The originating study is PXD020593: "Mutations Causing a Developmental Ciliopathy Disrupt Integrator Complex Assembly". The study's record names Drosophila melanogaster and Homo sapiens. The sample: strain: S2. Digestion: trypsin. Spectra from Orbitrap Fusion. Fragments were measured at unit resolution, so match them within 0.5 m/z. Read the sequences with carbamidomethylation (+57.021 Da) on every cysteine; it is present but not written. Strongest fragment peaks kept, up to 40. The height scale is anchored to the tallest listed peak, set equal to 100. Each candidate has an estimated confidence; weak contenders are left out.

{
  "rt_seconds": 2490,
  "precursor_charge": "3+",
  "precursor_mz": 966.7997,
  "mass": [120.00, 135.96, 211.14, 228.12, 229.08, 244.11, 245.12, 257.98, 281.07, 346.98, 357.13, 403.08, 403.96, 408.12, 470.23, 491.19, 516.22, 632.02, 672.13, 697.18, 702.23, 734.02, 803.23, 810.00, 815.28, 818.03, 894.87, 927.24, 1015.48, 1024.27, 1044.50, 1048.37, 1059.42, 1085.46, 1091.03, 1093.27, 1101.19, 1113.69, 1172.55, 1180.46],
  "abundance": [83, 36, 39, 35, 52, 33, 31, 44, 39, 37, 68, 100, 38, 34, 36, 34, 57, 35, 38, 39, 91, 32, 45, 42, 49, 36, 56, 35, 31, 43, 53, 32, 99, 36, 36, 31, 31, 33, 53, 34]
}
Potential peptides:
1. EVFDQAIGYSPCVLFIDEIDAIGGNR (90%)
Mods: only the fixed ones; Precursor error: -4.6 ppm; Intensity explained: 49%; Cleavages seen: 11 of 25; Protein match: Smallminded, isoform A (smid, Q9VS62); Residues: 334-359; Residues whose order the peaks leave open: E1-V2, F3-D4, Q5-I7, G8-S10, P11-V13, L14-F15, D17-E18, D20-A21, G23-R26
Assigned peaks: {"120.00": "imm. F", "135.96": "imm. Y", "229.08": "b2", "403.08": "y4", "403.96": "y4 M+1", "408.12": "y8^2+", "491.19": "b4", "516.22": "y5", "702.23": "y7", "734.02": "b13^2+", "803.23": "b7", "815.28": "y8", "894.87": "y16^2+", "1048.37": "y19^2+", "1059.42": "y10", "1172.55": "y11"}